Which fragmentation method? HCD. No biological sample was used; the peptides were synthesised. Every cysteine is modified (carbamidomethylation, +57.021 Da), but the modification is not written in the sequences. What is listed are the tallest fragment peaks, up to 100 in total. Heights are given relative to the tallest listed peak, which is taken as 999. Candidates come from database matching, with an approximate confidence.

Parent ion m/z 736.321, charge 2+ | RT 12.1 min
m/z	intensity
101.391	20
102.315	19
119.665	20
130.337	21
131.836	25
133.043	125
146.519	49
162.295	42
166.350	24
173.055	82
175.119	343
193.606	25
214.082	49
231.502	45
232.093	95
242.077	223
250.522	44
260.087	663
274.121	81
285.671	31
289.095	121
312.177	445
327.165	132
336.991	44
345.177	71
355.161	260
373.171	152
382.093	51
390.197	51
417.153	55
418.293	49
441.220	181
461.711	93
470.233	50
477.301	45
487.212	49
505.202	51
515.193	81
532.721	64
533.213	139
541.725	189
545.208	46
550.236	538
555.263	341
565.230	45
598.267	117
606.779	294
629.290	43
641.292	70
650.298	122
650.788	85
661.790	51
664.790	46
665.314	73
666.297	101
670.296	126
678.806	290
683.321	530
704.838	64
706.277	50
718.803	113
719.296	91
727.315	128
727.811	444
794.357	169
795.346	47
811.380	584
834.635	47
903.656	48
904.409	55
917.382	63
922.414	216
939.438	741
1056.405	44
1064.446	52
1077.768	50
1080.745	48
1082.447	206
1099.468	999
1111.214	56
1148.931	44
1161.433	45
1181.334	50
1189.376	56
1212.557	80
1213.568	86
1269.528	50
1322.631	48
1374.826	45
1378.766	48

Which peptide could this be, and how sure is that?
DGSLCQQQNEHR [confident]

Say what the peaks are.
y1 175.119, y2 312.177, y3 441.220, y4 555.263, y5 683.321, y6 811.380, y7 939.438, y8 1099.468, y8++ 550.236, y9 1212.557, y9++ 606.779, y10++ 650.298, y11++ 678.806, b2 173.055, b3 260.087, b4 373.171, b8 917.382, y5-H2O 665.314, y5-NH3 666.297, y6-NH3 794.357, y7-NH3 922.414, y7-NH3++ 461.711, y8-NH3 1082.447, y8-NH3++ 541.725, y9-NH3++ 598.267, y10-H2O++ 641.292, y11-NH3++ 670.296, b3-H2O 242.077, b4-H2O 355.161, b5-H2O 515.193, a3 232.093, a4 345.177, precursor-H2O++ 727.315, precursor-NH3++ 727.811, int. LC 274.121, int. CQ 289.095, int. CQQ 417.153, immonium C(cam) 133.043, y9 M+1 1213.568

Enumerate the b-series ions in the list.
b2, b3, b4 and b8.

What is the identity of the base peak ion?
Ion: y8. m/z: 1099.468. Corresponds to the last 8 residues (CQQQNEHR), charge 1+.